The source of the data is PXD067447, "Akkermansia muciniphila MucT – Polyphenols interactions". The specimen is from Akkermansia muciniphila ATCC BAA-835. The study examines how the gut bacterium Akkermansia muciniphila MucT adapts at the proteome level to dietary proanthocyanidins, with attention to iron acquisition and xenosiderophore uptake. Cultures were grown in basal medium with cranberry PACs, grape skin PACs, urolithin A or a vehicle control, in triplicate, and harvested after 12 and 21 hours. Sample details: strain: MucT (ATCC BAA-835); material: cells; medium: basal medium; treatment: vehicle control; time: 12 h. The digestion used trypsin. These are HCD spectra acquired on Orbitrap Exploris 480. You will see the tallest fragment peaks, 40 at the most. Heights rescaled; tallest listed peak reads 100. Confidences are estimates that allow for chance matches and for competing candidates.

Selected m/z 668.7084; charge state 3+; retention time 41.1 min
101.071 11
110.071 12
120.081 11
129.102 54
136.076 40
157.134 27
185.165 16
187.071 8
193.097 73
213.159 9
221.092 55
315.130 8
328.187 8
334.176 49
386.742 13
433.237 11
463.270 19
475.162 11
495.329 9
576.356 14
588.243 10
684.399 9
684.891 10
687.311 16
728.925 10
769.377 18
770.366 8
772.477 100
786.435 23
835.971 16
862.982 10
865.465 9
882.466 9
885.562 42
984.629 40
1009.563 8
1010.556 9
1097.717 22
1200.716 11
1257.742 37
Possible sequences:
1. GYLVDAQGCIVLPVIGKMK (secure, 99%)
Modified residues: none
Molecular formula: C91H154N22O24S2
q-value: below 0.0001
From protein: Polysaccharide export protein (Amuc_2077, B2UPB5)
Taxon: Akkermansia muciniphila
Fragment annotation:
101.07,imm Q
129.10,y1-H2O+
136.08,imm Y
185.17,internal LV-CO
187.07,internal DA
193.10,a2+
213.16,internal LV
221.09,b2+
315.13,internal DAQ
328.19,internal LVD
334.18,b3+
386.74,y7++
463.27,y4+
495.33,internal PVIGK
576.36,y5+
684.89,y13-NH3++
728.93,y14++
772.48,y7+
786.44,y15++
835.97,y16++
885.56,y8+
984.63,y9+
1097.72,y10+
1200.72,y11+
1257.74,y12+